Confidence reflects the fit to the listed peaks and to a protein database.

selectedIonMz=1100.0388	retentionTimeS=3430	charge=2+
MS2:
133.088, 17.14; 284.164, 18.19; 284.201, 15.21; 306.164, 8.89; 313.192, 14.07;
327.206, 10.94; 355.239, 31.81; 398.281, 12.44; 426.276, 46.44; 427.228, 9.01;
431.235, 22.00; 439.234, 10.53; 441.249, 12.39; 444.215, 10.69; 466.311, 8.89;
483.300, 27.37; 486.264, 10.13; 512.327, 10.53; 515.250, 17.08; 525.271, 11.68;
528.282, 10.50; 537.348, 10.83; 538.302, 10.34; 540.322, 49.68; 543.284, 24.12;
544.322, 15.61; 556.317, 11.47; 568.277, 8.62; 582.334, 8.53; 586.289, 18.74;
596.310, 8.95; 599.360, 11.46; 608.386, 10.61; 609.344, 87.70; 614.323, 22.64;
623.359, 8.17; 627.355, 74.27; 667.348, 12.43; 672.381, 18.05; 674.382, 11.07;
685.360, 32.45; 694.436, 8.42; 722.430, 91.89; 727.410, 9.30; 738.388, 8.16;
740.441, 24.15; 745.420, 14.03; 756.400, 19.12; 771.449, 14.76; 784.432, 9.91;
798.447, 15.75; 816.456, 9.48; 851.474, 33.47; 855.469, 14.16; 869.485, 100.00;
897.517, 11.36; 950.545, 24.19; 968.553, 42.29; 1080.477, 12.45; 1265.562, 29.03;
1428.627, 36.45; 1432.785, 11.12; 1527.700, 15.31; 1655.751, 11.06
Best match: SPVFLQVYGQSEC(+57.02)GPMIMR
Estimated probability: 90%
Lower-ranked matches: none close
Modifications: carbamidomethylation on C13; Formula: C96H151N25O28S3; Calculated mass: 2198.0323 Da; Precursor mass error: +14.0 ppm; Matched intensity: 15%; Backbone bonds with an ion: 8 of 18; Residues whose order the peaks leave open: S1-V3, G9-Q10, S11-I17, M18-R19
Fragment assignments: 284.164 (b3); 306.164 (y2); 431.235 (b4); 544.322 (b5); 672.381 (b6); 771.449 (b7); 1080.477 (y9); 1265.562 (y11); 1428.627 (y12); 1527.700 (y13); 1655.751 (y14)

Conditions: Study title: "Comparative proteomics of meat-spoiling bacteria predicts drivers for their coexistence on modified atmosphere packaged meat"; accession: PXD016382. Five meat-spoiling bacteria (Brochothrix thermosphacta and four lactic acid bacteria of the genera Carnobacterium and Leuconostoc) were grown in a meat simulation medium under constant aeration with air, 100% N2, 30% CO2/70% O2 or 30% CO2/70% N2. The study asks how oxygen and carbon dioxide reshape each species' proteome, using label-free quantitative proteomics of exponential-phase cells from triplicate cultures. Sample conditions: material: bacterial cells; medium: meat simulation medium; time: exponential growth phase. Protein digestion was performed with trypsin. Instrument: Q Exactive HF-X (fragmentation by HCD).